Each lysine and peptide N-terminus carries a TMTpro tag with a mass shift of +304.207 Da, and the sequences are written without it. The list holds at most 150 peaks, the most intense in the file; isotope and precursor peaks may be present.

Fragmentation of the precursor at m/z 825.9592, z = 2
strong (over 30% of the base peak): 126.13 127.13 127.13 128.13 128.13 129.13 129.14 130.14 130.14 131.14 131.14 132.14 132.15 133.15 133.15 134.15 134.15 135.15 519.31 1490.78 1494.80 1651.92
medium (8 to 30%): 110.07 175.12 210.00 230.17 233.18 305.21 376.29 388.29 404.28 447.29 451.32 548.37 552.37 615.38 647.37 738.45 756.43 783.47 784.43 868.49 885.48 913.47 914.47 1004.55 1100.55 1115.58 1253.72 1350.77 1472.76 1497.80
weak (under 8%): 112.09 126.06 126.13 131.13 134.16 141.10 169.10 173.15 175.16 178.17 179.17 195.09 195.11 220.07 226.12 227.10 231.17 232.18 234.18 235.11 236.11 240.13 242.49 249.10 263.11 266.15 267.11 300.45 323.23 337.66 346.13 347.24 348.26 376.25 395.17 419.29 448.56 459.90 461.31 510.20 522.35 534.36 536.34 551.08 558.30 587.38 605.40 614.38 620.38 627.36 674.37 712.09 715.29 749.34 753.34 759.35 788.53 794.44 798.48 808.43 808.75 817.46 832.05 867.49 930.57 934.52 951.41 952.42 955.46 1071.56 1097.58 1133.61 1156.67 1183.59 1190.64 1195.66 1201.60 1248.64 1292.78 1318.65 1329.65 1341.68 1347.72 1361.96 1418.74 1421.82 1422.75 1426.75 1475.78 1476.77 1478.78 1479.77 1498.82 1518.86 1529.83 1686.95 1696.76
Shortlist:
- VDQHEWTK 99%
Chemical formula: C62[13C]14H117N15[15N]4O21 | Calculated mass: 1649.9023 Da | Explained intensity: 78% | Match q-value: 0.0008 | From protein: Titin (TTN, Q8WZ42) | Organism: Homo sapiens | Measured neutral mass: 1649.904 Da | Order not fixed by the main ion series: none
What each peak is: y1 = 451.32, y2 = 552.37, y3 = 738.45, y4 = 867.49, y5 = 1004.55, b1 = 404.28, b2 = 519.31, b3 = 647.37, b4 = 784.43, b5 = 913.47, y2-H2O = 534.36, y6-NH3 = 1115.58, a1 = 376.29, a4 = 756.43, a5 = 885.48, internal-QHE = 395.17, internal-DQHE = 510.20, imm H = 110.07, tag ion = 305.21, reporter ion = 126.13, reporter ion = 126.13, reporter ion = 127.13, reporter ion = 127.13, reporter ion = 128.13, reporter ion = 128.13, reporter ion = 129.13, reporter ion = 129.14, reporter ion = 130.14, reporter ion = 130.14, reporter ion = 131.13, reporter ion = 131.14, reporter ion = 131.14, reporter ion = 132.14, reporter ion = 132.15, reporter ion = 133.15, reporter ion = 133.15, reporter ion = 134.15, reporter ion = 134.15, reporter ion = 134.16, reporter ion = 135.15, y4 13C = 868.49

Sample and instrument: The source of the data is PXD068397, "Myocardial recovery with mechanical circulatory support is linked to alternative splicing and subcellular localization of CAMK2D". Sample organism: Homo sapiens. The enzyme used for digestion was trypsin. Measurements were performed with Q Exactive HF-X as the instrument. The software merged each recognised isotope cluster into one peak at charge 1.